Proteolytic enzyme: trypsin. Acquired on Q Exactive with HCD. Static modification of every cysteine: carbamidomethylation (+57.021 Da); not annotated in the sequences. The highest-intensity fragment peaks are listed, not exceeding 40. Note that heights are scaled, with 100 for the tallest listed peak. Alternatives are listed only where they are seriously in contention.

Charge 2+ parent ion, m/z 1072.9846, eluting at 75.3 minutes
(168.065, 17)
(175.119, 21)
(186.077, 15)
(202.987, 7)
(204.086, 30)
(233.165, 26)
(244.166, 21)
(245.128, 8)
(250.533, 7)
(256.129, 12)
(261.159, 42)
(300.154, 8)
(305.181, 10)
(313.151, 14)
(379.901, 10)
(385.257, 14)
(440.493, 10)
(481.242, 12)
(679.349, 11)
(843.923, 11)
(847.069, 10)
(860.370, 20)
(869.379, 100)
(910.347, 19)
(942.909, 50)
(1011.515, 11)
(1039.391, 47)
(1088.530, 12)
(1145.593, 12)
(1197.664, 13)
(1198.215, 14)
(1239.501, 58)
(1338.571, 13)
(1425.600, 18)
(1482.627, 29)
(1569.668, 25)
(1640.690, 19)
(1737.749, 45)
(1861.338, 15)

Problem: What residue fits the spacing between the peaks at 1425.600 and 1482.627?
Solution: Peak-to-peak difference 57.027; matches glycine (G), residue mass 57.021.

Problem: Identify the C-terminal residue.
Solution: Arginine (R)

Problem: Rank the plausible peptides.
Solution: LFFPASGSVSIECTECGQR
How sure: 0.99

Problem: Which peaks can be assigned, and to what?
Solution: y1+ (175.119), a2+ (233.165), int. FP (245.128), int. PAS (256.129), b2+ (261.159), int. PASG (313.151), y16-H2O++ (860.370), y16++ (869.379), y7+ (910.347), y17++ (942.909), y8+ (1039.391), y10+ (1239.501), y11+ (1338.571), y12+ (1425.600), y13+ (1482.627), y14+ (1569.668), y15+ (1640.690), y16+ (1737.749)

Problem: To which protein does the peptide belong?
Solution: Deubiquitinating protein VCPIP1 (Vcpip1, Q8CDG3), residues 57 to 75.

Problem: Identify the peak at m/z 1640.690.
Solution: The signal at m/z 1640.690 corresponds to y15+, namely the last 15 residues (ASGSVSIECTECGQR), charge 1+.